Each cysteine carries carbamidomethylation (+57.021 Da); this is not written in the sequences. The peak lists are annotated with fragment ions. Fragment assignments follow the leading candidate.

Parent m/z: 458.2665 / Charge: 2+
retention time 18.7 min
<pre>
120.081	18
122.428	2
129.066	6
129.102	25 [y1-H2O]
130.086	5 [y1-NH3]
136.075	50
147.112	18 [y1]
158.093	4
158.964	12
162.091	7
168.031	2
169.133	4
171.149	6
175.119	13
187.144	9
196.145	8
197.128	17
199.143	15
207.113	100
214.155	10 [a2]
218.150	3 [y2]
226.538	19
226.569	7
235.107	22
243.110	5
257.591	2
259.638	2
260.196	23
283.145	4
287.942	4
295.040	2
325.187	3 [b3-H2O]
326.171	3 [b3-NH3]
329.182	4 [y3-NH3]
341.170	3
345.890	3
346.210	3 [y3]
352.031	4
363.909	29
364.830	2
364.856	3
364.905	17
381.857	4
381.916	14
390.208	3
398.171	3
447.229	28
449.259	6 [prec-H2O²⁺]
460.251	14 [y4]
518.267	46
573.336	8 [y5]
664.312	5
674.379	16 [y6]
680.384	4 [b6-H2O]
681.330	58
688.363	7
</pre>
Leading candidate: QITINQAK
Reliability: 0.85
Could also be: -
Precursor mass error: -0.1 ppm | Share of listed intensity explained: 17% | Cleavages seen: 6 of 7 | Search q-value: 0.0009 | Neutral mass: 914.518 Da | Residues whose order the peaks leave open: Q1-I2
Probably co-isolated: SFYAGSQR (2+, m/z 458.22): y1 175.119, b2 235.107, y3 390.208, b3 398.171, y4 447.229, y5 518.267, y6 681.330

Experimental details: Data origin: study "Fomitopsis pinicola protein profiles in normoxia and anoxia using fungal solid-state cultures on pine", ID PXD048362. Organism(s): Fomitopsis pinicola. Digest: trypsin. Instrument used: Orbitrap Exploris 480.